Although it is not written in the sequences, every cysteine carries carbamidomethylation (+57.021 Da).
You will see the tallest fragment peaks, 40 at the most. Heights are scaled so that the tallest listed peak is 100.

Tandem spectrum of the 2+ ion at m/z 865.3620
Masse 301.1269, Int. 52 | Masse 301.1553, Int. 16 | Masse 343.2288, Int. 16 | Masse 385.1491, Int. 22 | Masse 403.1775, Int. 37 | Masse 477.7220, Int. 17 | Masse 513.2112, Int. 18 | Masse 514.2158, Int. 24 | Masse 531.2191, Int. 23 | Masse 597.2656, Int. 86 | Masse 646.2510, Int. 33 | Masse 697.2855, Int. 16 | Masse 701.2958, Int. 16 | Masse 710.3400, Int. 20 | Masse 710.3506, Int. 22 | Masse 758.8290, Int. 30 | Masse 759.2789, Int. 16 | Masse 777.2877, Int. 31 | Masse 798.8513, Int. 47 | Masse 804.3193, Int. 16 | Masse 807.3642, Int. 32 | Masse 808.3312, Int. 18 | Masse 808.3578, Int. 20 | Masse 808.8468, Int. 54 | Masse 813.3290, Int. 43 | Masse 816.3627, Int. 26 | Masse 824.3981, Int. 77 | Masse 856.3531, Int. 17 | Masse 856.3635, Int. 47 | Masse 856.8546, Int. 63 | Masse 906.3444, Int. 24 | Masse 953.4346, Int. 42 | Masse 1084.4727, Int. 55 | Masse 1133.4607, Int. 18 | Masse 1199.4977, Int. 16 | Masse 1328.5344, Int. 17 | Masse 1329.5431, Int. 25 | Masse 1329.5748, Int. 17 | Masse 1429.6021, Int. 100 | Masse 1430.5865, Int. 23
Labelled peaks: 343.2288 -> y3+ +PVK, 597.2656 -> y5+ +SS(+79.97), 710.3506 -> y6+ +I, 824.3981 -> y8+ +GG, 953.4346 -> y9+ +E, 1084.4727 -> y10+ +M, 1199.4977 -> y11+ +D, 1328.5344 -> y12+ +E, 1429.6021 -> y13+ +T, 808.3312 -> y14++ +W, 301.1269 -> b2+ +NW, 531.2191 -> b4+ +TE, 646.2510 -> b5+ +D, 777.2877 -> b6+ +M, 906.3444 -> b7+ +E, 1133.4607 -> b10+ +GGI, 807.3642 -> y8-NH3+, 385.1491 -> b3-NH3+, 513.2112 -> b4-H2O+, 759.2789 -> b6-H2O+, 816.3627 -> p-H3PO4++, 856.3531 -> p-H2O++, 856.8546 -> p-NH3++, 1329.5431 -> y12+ M+1
ID: NWTEDMEGGISS(+79.97)PVK
ID confidence: strong, 95%
Lower-ranked matches: NWTEDMEGGIS(+79.97)SPVK (very weak, 5%)
The peaks do not settle the modification site.
Modified residues: phosphorylation on S12; Formula: C70H109N18O29PS; Explained intensity: 66%; From protein: Nuclear factor 1 C-type (NFIC, P08651); Residues: 312-326; Species: Homo sapiens; Neutral mass: 1728.709 Da

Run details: Source organism: Homo sapiens. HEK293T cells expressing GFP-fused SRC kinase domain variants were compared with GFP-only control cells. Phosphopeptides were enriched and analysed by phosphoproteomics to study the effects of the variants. The sample: strain: HEK293T; material: cell lysate; extract: TiO2 phosphopeptide enrichment. Protease for the digest: trypsin.